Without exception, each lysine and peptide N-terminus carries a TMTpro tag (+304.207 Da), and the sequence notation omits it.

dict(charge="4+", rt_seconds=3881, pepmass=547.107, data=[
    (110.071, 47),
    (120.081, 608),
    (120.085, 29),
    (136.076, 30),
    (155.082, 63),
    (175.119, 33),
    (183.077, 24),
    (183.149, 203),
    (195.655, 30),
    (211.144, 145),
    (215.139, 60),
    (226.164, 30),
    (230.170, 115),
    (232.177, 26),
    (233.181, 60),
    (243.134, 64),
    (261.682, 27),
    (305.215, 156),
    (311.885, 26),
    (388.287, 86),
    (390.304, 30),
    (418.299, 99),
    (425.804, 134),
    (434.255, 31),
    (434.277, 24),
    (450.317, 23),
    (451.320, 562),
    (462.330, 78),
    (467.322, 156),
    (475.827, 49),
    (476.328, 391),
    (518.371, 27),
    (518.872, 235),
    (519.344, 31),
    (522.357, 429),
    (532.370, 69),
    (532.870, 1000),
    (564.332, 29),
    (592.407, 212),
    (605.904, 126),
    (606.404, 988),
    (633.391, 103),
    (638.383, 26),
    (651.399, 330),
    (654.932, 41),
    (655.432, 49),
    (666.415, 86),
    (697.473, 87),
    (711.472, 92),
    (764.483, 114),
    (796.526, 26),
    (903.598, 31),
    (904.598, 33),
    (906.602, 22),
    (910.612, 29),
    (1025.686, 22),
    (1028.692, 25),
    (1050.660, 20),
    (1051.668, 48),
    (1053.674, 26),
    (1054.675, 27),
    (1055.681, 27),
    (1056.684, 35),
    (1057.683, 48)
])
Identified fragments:
451.32 y1 +K
226.16 y1^2
522.36 y2 +A
261.68 y2^2
651.40 y3 +E
764.48 y4 +I
418.30 b1 +I
425.80 b2^2 +K
476.33 b3^2 +T
532.87 b4^2 +L
606.40 b5^2 +F
654.93 b6^2 +P
711.47 b7^2 +L
633.39 y3-H2O
467.32 b3-H2O^2
390.30 a1
183.15 int PL-CO
211.14 int PL
215.14 int TL
243.13 int IE
120.08 immonium F
305.22 intact tag
655.43 b6^2 13C
Assignment: IKTLFPLIEAK
P(correct): 0.99
Alternatives: none in contention
Elemental formula: C86[13C]21H180N16[15N]6O24
Calculated mass: 2184.4067 Da
Explained intensity: 73%
Protein: X-ray repair cross-complementing protein 5 (XRCC5, P13010)
Residues: 533-543
Organism: Homo sapiens
Observed mass: 2184.399 Da
Residues the ladder does not order: none

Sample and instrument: Sampled organism(s): Homo sapiens. The peptides result from digestion with trypsin. Fragmentation: HCD; instrument: Orbitrap Exploris 480.